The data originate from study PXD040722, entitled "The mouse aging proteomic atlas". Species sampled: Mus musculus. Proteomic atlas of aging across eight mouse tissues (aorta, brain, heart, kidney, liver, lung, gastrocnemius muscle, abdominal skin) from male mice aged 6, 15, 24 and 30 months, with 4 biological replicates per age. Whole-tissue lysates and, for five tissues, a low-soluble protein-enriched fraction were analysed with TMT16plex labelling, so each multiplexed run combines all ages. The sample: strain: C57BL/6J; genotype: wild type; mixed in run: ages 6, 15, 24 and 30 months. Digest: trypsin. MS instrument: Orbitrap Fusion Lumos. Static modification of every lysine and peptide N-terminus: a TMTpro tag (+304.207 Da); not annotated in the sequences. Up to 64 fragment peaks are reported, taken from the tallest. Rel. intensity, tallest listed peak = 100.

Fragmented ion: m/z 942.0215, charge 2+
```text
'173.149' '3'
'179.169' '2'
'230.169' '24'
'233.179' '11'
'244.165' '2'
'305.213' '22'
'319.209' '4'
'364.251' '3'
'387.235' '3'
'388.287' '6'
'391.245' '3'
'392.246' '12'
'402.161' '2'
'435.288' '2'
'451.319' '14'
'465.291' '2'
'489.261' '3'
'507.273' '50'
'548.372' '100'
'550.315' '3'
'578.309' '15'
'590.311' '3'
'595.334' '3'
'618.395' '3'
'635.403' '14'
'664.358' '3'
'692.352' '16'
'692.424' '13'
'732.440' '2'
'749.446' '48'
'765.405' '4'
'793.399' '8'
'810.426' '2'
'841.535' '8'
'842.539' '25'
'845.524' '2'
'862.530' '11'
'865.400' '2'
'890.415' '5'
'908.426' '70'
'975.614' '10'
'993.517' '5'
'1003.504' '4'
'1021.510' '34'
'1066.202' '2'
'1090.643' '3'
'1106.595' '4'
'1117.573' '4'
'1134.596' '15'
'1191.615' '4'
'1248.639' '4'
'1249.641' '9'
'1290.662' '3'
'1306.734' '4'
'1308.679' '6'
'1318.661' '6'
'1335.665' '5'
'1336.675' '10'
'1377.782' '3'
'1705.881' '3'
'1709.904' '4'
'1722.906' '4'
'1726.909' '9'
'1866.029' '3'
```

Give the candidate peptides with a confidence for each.
SDANTDLIGGSPK (confidence 99%)

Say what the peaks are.
548.372: y2, 908.426: b6, 507.273: b2, 749.446: y5, 1021.510: b7, 305.213: tag ion, 692.352: b4, 578.309: b3, 1134.596: b8, 451.319: y1, 635.403: y3, 692.424: y4, 392.246: b1, 862.530: y6, 975.614: y7, 793.399: b5, 993.517: a7, 890.415: b6-18, 1335.665: b11, 1106.595: a8, 1003.504: b7-18, 1191.615: b9, 1248.639: b10, 1117.573: b8-17, 765.405: a5, 1090.643: y8, 550.315: a3, 364.251: a1, 489.261: b2-18, 664.358: a4, 402.161: DANT internal